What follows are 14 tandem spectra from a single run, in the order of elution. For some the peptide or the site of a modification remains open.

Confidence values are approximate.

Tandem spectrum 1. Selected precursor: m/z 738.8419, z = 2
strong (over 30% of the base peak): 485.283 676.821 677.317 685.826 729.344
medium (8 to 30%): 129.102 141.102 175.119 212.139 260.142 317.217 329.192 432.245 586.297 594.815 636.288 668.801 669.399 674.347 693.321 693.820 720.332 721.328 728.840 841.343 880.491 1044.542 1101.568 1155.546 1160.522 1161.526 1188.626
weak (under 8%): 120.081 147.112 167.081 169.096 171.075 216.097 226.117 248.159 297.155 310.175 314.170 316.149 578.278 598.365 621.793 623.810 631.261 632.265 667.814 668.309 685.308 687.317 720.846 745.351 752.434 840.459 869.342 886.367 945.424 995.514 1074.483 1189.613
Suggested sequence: APFSWAGFDWHR [0.40]
Fragment matches:
120.081	imm F
141.102	a2
169.096	b2
175.119	y1
1074.483	y8
1161.526	y9

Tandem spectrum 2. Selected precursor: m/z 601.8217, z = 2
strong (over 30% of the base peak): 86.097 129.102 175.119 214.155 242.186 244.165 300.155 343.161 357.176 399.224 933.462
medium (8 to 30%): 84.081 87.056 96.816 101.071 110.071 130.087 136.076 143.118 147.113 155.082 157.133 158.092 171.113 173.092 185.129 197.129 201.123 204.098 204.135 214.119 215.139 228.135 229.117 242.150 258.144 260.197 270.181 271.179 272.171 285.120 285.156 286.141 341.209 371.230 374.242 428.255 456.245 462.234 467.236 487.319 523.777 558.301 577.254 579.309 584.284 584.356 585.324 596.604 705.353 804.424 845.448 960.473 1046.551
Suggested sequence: no confident match

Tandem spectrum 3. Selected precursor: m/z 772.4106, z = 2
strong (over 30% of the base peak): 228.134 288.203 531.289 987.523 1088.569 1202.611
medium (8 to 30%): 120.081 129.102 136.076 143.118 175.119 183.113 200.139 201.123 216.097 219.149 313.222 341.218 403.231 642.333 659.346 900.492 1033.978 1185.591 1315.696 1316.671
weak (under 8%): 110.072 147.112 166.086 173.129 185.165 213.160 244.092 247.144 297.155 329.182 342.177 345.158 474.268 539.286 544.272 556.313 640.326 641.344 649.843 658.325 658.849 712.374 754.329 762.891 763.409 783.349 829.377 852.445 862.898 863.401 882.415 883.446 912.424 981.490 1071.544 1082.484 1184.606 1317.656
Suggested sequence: unidentified
Several fragments fit a peptide of similar m/z: GAVINTSQLQGADLR [z=2] - y1 175.119, b3 228.134, y2 288.203, b4 341.218, y3 403.231, y4 474.268, y5 531.289, b6 556.313, y6 659.346, y8 900.492, y9 987.523, y10 1088.569, y11 1202.611, y12 1315.696

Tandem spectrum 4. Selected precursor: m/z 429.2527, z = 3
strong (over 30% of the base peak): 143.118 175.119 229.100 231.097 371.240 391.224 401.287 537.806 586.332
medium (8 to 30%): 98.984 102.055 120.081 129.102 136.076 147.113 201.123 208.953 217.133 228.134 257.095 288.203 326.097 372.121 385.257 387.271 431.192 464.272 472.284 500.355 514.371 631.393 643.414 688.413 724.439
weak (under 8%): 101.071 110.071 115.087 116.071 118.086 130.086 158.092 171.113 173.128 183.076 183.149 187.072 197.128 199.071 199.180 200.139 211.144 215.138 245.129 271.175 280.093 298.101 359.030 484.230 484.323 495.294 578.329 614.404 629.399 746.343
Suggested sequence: unknown

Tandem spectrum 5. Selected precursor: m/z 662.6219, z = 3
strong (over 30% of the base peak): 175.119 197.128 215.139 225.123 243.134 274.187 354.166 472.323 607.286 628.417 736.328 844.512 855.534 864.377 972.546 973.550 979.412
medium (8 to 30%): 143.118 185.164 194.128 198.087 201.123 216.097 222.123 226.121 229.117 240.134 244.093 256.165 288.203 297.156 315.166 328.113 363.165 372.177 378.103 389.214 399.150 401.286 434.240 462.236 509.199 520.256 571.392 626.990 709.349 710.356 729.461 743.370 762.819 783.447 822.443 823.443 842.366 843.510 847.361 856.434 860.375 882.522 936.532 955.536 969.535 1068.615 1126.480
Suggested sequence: VGSAFPDDAFDQESMDVR [0.99]
Backbone bonds with an ion: 10 of 17
Fragment matches:
175.119	y1
198.087	GSA-H2O internal
216.097	GSA internal
226.121	b3-H2O
274.187	y2
297.156	b4-H2O
315.166	b4
328.113	PDD internal
363.165	GSAF internal
389.214	y3
399.150	PDDA internal
434.240	a5
462.236	b5
520.256	y4
607.286	y5
736.328	y6
762.819	y13++
842.366	b9-H2O
847.361	y7-NH3
860.375	b9
979.412	y8
1126.480	y9

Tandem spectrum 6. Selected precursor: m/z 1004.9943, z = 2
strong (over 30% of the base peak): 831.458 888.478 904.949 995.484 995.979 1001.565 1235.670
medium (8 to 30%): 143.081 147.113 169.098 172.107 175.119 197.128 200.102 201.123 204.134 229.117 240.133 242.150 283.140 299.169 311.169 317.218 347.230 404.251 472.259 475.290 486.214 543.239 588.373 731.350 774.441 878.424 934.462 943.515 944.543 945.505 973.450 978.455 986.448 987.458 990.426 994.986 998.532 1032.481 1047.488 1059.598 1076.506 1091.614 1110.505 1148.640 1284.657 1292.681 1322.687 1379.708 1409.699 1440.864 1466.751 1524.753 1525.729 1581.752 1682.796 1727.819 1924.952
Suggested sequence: no reliable match

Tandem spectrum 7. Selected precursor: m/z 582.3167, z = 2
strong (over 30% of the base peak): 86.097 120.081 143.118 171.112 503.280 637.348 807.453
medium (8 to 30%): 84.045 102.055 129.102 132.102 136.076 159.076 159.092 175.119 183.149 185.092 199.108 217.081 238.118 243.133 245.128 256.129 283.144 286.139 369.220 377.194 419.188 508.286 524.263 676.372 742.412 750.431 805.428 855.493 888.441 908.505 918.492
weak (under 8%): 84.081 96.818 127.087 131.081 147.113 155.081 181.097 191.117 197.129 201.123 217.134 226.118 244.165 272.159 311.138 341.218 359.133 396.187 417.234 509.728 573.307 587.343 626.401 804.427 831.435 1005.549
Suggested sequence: unidentified

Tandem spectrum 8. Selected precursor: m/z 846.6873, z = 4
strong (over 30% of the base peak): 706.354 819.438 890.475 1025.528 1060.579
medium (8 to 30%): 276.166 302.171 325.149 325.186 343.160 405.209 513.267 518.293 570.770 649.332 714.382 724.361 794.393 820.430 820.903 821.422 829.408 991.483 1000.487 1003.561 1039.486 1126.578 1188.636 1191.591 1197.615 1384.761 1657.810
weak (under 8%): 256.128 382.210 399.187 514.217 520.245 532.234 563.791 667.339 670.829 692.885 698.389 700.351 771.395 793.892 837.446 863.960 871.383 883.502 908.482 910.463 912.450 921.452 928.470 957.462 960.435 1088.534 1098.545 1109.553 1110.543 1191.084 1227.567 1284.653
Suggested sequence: SAASGSAGGGSVAKPVSNTAP[Oxidation]AASPVQGIALGMIETR [0.99]
Backbone bonds with an ion: 18 of 36
Fragment matches:
256.128	AP[Oxidation]A internal
276.166	y2
325.186	PVQ internal
343.160	P[Oxidation]AAS internal
382.210	PVQG internal
405.209	y3
518.293	y4
532.234	b7
649.332	y5
692.885	y13++
706.354	y6
793.892	b19++
794.393	b19++ isotope
819.438	y7
820.903	b20-NH3++
829.408	b20++
863.960	y17++
871.383	b12-H2O
890.475	y8
912.450	b22-H2O++
921.452	b22++
960.435	b13
991.483	b24-H2O++
1000.487	b24++
1003.561	y9
1060.579	y10
1088.534	b14
1098.545	b26++
1188.636	y11
1191.084	b28++
1191.591	b28++ isotope
1284.653	b16
1384.761	y13
1657.810	b20

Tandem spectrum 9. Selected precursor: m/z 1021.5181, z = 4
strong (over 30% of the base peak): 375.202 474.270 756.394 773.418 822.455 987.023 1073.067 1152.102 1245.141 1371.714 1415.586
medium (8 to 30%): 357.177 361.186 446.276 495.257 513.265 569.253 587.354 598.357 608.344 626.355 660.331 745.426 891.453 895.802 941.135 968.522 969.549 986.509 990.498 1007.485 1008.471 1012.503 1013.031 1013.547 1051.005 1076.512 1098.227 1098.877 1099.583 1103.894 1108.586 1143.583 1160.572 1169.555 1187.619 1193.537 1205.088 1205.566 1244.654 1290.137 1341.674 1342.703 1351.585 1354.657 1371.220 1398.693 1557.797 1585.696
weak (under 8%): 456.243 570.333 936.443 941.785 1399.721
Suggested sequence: none found

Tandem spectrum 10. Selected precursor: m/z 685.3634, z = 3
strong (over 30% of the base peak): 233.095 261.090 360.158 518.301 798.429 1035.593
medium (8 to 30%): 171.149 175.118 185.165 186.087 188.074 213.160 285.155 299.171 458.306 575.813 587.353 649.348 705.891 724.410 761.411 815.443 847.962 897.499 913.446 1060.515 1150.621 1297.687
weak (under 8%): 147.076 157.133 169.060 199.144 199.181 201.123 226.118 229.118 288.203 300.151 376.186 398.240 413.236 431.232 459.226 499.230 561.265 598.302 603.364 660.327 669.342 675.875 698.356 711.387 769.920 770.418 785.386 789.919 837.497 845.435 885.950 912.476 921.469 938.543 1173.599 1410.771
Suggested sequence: MEVVGQLFDPTLHEAVLR [0.99]
Backbone bonds with an ion: 15 of 17
Fragment matches:
171.149	VV-CO internal
175.118	y1
185.165	VL-CO internal
186.087	GQ internal
199.144	VV internal
201.123	EV-CO internal
213.160	VL internal
229.118	EV internal
233.095	a2
261.090	b2
285.155	VGQ internal
288.203	y2
299.171	GQL internal
360.158	b3
376.186	LFD internal
398.240	VGQL internal
431.232	a4
458.306	y4
459.226	b4
518.301	y9++
575.813	y10++
587.353	y5
649.348	y11++
705.891	y12++
724.410	y6
761.411	y13-NH3++
769.920	y13++
770.418	y13++ isotope
789.919	y14-NH3++
798.429	y14++
837.497	y7
847.962	y15++
897.499	y16++
938.543	y8
1035.593	y9
1150.621	y10
1297.687	y11
1410.771	y12

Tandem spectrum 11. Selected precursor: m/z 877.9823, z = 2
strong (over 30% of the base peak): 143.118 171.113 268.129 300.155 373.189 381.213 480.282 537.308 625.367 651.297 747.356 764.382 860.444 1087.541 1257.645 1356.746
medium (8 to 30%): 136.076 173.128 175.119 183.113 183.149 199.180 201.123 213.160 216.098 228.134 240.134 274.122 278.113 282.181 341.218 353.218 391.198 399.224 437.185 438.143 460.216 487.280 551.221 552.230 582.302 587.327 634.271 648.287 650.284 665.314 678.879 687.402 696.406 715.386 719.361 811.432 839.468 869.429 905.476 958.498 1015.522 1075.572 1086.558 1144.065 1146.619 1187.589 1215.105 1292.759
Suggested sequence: GIEVPIAAVAM[Oxidation]GAAVIEK [0.90]
Backbone bonds with an ion: 7 of 17
Fragment matches:
143.118	a2
171.113	b2
282.181	PIA internal
300.155	b3
353.218	PIAA internal
381.213	b4-H2O
399.224	b4
678.879	y14++
687.402	y7
905.476	y9
1075.572	y11
1146.619	y12
1292.759	y14-CH4SO
1356.746	y14

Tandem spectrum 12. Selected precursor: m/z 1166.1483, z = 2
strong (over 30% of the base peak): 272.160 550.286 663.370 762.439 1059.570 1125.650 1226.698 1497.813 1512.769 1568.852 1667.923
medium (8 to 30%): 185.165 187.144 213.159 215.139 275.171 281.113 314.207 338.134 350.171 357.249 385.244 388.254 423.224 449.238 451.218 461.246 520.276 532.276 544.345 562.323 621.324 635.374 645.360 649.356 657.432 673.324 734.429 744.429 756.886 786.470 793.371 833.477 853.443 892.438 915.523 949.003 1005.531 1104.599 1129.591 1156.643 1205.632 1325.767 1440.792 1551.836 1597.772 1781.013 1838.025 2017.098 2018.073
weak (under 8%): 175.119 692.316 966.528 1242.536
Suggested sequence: unidentified

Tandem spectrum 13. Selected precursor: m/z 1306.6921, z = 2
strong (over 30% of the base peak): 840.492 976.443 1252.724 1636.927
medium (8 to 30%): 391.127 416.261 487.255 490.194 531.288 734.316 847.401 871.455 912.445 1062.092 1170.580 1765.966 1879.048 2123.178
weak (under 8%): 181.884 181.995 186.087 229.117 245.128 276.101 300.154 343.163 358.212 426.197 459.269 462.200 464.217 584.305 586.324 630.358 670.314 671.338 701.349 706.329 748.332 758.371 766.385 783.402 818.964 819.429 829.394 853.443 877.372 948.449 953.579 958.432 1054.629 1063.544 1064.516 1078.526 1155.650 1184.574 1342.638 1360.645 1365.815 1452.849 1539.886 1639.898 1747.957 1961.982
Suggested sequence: VDM[Oxidation]GAPFLEPSSIPTTLPLVDGLAR [0.90]
Backbone bonds with an ion: 14 of 24
Fragment matches:
245.128	PF internal
276.101	M[Oxidation]GA internal
300.154	PTT internal
358.212	PFL internal
391.127	DM[Oxidation]GA internal
416.261	y4
426.197	b5-CH4SO
462.200	a5
487.255	PFLE internal
490.194	b5
531.288	y5
584.305	PFLEP internal
630.358	y6
670.314	b7-CH4SO
671.338	PFLEPS internal
734.316	b7
783.402	b8-CH4SO
818.964	y16++
829.394	b8-H2O
840.492	y8
847.401	b8
912.445	b9-CH4SO
948.449	a9
953.579	y9
958.432	b9-H2O
976.443	b9
1054.629	y10
1062.092	y20++
1252.724	y12
1342.638	b13-H2O
1360.645	b13
1365.815	y13
1452.849	y14
1539.886	y15
1636.927	y16
1747.957	y17-H2O
1765.966	y17
1879.048	y18
2123.178	y20

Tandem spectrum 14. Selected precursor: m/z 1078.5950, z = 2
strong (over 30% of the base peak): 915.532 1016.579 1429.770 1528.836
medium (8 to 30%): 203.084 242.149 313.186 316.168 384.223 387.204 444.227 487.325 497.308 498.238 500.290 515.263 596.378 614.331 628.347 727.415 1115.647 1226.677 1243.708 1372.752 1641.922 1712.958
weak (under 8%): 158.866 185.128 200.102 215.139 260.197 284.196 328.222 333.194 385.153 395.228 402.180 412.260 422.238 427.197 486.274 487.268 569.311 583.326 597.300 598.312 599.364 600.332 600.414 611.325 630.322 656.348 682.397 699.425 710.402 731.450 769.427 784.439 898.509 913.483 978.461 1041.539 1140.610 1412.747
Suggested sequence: MALQALVGEQVTPSMLNLLK [0.99]
Backbone bonds with an ion: 14 of 19
Fragment matches:
185.128	AL internal
200.102	QA internal
203.084	b2
242.149	LQ internal
260.197	y2
284.196	ALV internal
313.186	ALQ internal
316.168	b3
384.223	ALQA internal
427.197	b4-NH3
444.227	b4
487.268	a5
487.325	y4
498.238	b5-NH3
515.263	b5
611.325	b6-NH3
628.347	b6
656.348	PSMLNL internal
699.425	a7
727.415	b7
731.450	y6
784.439	b8
898.509	y8-NH3
913.483	b9
915.532	y8
1016.579	y9
1041.539	b10
1115.647	y10
1140.610	b11
1226.677	y11-NH3
1243.708	y11
1372.752	y12
1412.747	y13-NH3
1429.770	y13
1528.836	y14
1641.922	y15
1712.958	y16

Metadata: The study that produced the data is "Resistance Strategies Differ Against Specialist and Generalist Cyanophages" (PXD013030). Experimental condition: organism: Synechococcus; treatment: cyanophage infection. Enzyme: trypsin. Instrument: Q Exactive, HCD.